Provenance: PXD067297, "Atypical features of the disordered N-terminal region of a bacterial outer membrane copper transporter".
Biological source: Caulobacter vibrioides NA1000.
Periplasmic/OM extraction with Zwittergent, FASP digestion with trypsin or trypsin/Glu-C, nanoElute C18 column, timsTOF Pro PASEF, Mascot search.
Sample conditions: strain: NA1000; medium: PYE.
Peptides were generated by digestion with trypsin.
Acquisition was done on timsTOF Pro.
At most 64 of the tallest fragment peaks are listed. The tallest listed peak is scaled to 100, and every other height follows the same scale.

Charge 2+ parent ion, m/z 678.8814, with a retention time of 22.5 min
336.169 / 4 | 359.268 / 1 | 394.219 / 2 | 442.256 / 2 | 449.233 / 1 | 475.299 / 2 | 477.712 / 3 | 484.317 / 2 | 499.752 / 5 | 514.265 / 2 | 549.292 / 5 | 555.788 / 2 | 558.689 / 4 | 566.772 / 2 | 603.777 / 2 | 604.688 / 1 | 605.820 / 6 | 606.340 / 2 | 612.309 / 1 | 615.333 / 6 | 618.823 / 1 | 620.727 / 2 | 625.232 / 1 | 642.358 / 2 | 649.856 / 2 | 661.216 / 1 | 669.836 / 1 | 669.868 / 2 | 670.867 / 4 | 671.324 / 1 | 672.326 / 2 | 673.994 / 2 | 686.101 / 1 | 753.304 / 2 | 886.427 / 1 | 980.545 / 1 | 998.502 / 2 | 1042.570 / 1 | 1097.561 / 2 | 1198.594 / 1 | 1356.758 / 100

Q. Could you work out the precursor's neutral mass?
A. 1355.748 Da, found by subtracting 1.00728 from the m/z and multiplying the difference by 2.

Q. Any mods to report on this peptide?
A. No, none.

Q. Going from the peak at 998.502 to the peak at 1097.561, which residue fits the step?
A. The step is 99.059; valine (V) has residue mass 99.068 and matches it.

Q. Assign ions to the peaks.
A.
336.169	b5^2+
359.268	y3
442.256	b3
499.752	b8^2+
514.265	y9-17^2+
549.292	b9^2+
605.820	b10^2+
669.868	parent-18^2+
671.324	b5
998.502	b8
1097.561	b9
1356.758	parent

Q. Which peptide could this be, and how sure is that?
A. RRENDLVDVIK
Confidence: 98%

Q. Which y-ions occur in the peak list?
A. y3.

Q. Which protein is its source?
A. TonB-dependent receptor (CCNA_00451, A0A0H3C3S0), residues 64 to 74.

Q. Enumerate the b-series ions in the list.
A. b3, b5, b8, b9 and b10.

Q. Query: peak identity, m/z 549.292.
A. m/z 549.292 is b9^2+: the first 9 residues (RRENDLVDV), charge 2+.